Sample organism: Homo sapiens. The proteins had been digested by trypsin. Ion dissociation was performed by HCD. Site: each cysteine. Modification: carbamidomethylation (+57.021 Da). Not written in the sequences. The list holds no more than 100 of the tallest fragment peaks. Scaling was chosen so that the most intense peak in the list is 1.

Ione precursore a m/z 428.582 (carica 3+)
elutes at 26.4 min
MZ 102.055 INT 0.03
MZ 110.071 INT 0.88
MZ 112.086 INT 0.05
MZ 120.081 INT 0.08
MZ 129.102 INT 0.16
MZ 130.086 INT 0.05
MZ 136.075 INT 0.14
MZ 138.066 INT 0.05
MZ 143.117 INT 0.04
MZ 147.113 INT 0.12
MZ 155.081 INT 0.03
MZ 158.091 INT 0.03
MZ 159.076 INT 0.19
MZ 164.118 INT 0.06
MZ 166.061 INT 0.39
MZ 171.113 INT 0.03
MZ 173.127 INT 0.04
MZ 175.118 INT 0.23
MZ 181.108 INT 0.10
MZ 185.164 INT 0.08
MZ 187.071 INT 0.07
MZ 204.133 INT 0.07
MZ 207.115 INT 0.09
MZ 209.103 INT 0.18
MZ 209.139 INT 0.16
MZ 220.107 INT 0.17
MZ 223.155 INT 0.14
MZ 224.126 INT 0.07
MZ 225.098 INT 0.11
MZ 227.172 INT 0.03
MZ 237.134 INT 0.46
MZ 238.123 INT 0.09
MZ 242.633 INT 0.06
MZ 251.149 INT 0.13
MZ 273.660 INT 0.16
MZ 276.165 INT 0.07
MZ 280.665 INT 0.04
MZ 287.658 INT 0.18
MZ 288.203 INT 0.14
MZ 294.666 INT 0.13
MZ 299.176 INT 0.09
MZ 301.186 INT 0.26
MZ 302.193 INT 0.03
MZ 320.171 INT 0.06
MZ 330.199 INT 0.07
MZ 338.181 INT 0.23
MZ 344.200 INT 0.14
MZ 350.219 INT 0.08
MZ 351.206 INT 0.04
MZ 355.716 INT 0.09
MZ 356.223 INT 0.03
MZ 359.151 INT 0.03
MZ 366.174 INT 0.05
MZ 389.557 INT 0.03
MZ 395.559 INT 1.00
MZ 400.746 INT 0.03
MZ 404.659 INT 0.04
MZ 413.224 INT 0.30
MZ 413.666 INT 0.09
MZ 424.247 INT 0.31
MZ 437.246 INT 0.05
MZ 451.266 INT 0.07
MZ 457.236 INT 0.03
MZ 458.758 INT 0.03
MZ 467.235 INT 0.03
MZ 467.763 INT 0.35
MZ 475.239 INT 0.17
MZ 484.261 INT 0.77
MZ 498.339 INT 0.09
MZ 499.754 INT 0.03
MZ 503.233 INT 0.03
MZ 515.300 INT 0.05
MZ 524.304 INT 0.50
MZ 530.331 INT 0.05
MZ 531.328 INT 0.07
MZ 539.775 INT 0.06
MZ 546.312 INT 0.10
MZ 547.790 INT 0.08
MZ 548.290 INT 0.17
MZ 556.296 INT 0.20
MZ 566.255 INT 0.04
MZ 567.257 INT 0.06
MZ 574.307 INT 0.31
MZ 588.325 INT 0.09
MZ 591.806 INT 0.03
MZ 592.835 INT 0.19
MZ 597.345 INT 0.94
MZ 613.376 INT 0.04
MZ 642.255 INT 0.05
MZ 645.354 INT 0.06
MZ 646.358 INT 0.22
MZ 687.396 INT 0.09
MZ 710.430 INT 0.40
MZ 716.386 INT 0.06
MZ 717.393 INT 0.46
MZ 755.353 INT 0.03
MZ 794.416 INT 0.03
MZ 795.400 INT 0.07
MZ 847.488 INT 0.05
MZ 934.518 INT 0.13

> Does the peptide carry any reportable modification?
No, none to report.

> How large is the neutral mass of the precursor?
1282.724 Da, calculated as (m/z − 1.00728) × 3.

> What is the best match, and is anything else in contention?
VHISHLLAHTR (confidence 0.99)

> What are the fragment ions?
H immonium = 110.07; R-NH3 immonium = 112.09; y1-NH3 = 158.09; y1 = 175.12; internal AH-CO = 181.11; y3^2 = 207.12; internal AH = 209.10; a2 = 209.14; internal HI-CO = 223.16; internal SH = 225.10; internal LL = 227.17; b2 = 237.13; y4^2 = 242.63; internal HI = 251.15; y2 = 276.17; b5^2 = 287.66; y5^2 = 299.18; internal HIS-H2O = 320.17; internal HIS = 338.18; b6^2 = 344.20; b3 = 350.22; y6^2 = 355.72; y10^3 = 395.56; b7^2 = 400.75; y3 = 413.22; y7^2 = 424.25; b4 = 437.25; internal ISHL = 451.27; y8-H2O^2 = 458.76; y4-NH3 = 467.24; y8^2 = 467.76; internal HISH = 475.24; y4 = 484.26; y9-H2O^2 = 515.30; y9^2 = 524.30; b10-H2O^2 = 546.31; b5-H2O = 556.30; b5 = 574.31; y10^2 = 592.84; y5 = 597.35; b6 = 687.40; y6 = 710.43; y7 = 847.49; y8 = 934.52